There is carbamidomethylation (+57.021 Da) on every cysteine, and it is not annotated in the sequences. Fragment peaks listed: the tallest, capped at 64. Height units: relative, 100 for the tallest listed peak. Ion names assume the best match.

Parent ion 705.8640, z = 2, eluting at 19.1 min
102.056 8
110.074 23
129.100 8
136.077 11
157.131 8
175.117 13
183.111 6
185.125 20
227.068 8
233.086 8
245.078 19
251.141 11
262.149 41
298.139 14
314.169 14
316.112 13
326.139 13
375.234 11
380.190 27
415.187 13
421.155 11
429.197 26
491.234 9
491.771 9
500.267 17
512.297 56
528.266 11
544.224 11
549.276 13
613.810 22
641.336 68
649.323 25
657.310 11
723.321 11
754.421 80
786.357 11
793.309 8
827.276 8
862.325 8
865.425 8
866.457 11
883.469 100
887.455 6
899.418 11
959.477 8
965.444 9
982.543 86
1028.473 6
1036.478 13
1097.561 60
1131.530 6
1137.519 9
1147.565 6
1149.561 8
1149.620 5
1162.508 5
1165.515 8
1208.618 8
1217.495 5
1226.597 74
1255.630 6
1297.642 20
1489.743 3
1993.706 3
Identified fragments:
  175.117 y1 +R
  262.149 y2 +S
  375.234 y3 +I
  512.297 y4 +H
  641.336 y5 +E
  754.421 y6 +L
  883.469 y7 +E
  982.543 y8 +V
  491.771 y8^2+
  1097.561 y9 +D
  549.276 y9^2+
  1226.597 y10 +E
  613.810 y10^2+
  1297.642 y11 +A
  649.323 y11^2+
  185.125 b2 +LA
  314.169 b3 +E
  429.197 b4 +D
  528.266 b5 +V
  657.310 b6 +E
  899.418 b8 +LE
  1036.478 b9 +H
  1149.561 b10 +I
  157.131 a2
  500.267 a5
  227.068 ED-H2O internal
  245.078 ED internal
  316.112 AED internal
  380.190 LEH internal
  102.056 imm. E
  110.074 imm. H
Peptide: LAEDVELEHISR (0.99)
PTMs: none
Explained intensity: 77%
Neutral mass: 1409.713 Da

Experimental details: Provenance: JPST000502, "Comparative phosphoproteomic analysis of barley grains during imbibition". The sample: organism: Hordeum vulgare; strain: Golden Promise; material: embryo; extract: phosphopeptide enrichment (HAMMOC, titania). For digestion, trypsin was used. The data come from TripleTOF 5600.